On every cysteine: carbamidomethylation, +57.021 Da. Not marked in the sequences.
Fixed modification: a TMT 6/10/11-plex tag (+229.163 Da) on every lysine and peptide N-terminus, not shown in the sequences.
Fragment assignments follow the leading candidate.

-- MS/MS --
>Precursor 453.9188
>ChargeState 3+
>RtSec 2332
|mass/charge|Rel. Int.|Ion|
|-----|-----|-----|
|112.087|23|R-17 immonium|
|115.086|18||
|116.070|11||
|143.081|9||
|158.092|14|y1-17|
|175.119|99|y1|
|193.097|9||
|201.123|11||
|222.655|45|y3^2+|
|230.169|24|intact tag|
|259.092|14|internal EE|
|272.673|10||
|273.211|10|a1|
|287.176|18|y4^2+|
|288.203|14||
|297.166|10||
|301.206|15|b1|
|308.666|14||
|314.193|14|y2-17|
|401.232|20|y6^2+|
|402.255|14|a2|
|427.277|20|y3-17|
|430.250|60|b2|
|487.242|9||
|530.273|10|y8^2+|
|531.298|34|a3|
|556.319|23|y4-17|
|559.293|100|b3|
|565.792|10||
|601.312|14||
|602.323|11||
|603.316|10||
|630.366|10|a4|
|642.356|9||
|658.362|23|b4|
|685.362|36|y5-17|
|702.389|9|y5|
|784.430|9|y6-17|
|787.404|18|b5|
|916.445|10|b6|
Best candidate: AEEVEEIRR (prob. 99%)
PTMs: only the fixed ones; Monoisotopic mass: 1358.7357 Da; Bond coverage: 7 of 8; Protein: Paramyosin, long form (Prm, P35415); Residues: 312-320; Observed mass: 1358.735 Da; Order not fixed by the main ion series: I7-R8

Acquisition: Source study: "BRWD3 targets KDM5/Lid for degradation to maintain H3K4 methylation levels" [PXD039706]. The sample was sourced from Drosophila melanogaster. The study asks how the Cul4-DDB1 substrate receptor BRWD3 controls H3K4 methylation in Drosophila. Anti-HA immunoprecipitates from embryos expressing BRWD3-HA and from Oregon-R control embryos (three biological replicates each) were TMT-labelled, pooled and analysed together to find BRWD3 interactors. Sample conditions: material: embryos; time: 18-24 h after egg laying; extract: anti-HA immunoprecipitation; mixed conditions: BRWD3-HA IP and Oregon-R control IP, 3 replicates each. The protease here was trypsin. Instrument = Orbitrap Fusion; fragmentation = HCD.